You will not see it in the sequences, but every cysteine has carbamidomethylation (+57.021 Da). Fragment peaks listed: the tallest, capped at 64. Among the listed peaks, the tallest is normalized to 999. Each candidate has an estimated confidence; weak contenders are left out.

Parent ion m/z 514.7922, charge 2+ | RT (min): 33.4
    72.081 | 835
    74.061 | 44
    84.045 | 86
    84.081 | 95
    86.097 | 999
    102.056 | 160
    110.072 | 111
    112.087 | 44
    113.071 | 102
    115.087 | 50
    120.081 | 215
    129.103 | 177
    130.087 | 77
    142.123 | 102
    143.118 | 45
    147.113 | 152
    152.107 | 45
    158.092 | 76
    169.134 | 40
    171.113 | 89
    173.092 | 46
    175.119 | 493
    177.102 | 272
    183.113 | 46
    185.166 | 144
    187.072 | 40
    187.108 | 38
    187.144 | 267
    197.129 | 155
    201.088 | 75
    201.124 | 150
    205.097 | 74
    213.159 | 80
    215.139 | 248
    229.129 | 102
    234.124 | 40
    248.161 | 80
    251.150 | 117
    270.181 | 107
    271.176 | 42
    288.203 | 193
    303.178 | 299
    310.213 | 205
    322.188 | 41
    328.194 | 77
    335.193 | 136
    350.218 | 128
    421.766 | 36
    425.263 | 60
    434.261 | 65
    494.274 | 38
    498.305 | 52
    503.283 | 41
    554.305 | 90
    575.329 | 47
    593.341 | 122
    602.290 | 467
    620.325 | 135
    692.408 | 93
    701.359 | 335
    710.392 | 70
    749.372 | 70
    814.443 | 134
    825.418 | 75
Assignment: LTIVSPDAGR
Assignment confidence: 0.99
Chemical formula: C44H77N13O15; Precursor mass error: +3.5 ppm; Intensity explained: 54%; Bond coverage: 5 of 9; Protein's organism: Streptomyces peucetius; Observed mass: 1027.570 Da; Order not shown by the fragments: L1-T2, S5-D7, A8-G9
Peaks accounted for:
| m/z | ion |
|---|---|
| 72.081 | imm. V |
| 74.061 | imm. T |
| 86.097 | imm. L/I |
| 112.087 | imm. R-NH3 |
| 158.092 | y_1-NH3 |
| 175.119 | y_1 |
| 185.166 | internal IV-CO |
| 187.072 | internal DA |
| 187.108 | internal VS |
| 187.144 | a_2 |
| 197.129 | b_2-H2O |
| 213.159 | internal IV |
| 215.139 | b_2 |
| 303.178 | y_3 |
| 310.213 | b_3-H2O |
| 602.290 | y_6 |
| 701.359 | y_7 |
| 814.443 | y_8 |
Apparently also in the isolation window: IHVVSGVVEGEVSTK, 3+, precursor 513.95. Ions: y_1 147.113, y_2 248.161, b_2 251.150, y_3 335.193, b_3 350.218, y_4 434.261, b_6 593.341, y_6 620.325, b_7 692.408, y_7 749.372

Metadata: The origin of the sample is Streptomyces peucetius subsp. caesius. Proteins were proteolysed with trypsin. How were the spectra acquired? On Q Exactive HF, using HCD.